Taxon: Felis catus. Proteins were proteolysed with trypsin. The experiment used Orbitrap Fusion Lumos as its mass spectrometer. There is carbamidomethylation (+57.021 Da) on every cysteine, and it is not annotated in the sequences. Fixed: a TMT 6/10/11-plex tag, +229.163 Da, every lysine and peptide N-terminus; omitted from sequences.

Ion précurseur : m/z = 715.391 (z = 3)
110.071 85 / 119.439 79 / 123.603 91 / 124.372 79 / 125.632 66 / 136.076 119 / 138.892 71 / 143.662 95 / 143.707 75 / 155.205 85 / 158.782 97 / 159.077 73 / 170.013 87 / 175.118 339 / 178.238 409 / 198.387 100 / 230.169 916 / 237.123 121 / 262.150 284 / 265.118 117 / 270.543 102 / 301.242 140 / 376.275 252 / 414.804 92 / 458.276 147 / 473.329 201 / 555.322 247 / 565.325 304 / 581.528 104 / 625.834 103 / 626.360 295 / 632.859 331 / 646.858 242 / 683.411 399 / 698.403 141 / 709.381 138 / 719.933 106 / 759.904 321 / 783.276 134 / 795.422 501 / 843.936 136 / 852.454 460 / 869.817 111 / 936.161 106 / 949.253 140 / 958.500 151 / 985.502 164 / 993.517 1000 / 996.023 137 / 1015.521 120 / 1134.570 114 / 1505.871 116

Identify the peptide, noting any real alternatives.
{"VECGPKYPEAPPSVR": "99%"}

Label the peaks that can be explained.
230.169 (whole tag), 795.422 (b10++), 852.454 (y8+), 175.118 (y1+), 759.904 (b9++), 565.325 (b6++), 626.360 (y6+), 555.322 (y5+), 646.858 (b7++), 458.276 (b2+), 301.242 (a1+), 709.381 (parent-H2O+++), 843.936 (b11++), 1015.521 (y9+), 136.076 (immonium Y)

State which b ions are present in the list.
b2, b6, b7, b9, b10 and b11.